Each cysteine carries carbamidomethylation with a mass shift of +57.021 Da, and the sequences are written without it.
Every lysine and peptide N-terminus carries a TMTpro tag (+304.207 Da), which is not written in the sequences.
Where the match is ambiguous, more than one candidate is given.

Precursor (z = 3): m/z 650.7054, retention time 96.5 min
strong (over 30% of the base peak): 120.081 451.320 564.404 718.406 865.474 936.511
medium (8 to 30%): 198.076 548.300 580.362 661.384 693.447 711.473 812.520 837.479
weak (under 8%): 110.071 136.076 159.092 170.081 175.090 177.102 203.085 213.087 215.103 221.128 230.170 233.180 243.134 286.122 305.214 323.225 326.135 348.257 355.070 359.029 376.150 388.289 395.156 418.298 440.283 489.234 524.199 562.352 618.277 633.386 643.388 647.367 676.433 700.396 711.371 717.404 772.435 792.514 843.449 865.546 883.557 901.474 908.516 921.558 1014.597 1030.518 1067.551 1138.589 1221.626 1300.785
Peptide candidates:
- GGELGFAMATFLK (near certain)
Modified residues: only the fixed ones
Formula: C78[13C]14H146N16[15N]4O23S
Precursor mass error: +0.1 ppm
Explained intensity: 74%
Backbone bonds with an ion: 10 of 12
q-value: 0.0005
Protein's organism: Rattus norvegicus
Residues whose order the peaks leave open: G1-E3
Ion assignments:
718.406  b5
120.081  imm(F)
936.511  b7
451.320  y1
865.474  b6
564.404  y2
711.473  y3
661.384  b4
548.300  b3
812.520  y4
837.479  a6
1067.551  b8
883.557  y5
305.214  tag ion
1221.626  b10-H2O
865.546  y5-H2O
700.396  b5-H2O
203.085  int AM
175.090  int AM-CO
908.516  a7
1138.589  b9
1014.597  y6
633.386  a4
243.134  int EL

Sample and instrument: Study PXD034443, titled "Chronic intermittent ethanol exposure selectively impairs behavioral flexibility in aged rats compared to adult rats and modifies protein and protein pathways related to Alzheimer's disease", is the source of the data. Origin (species): Rattus norvegicus. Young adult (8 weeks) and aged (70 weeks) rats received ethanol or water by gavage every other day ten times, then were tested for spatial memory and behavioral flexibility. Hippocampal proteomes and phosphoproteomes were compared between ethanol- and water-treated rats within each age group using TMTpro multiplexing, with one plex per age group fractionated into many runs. Peptides were produced with trypsin as the protease. The instrument was Q Exactive HF.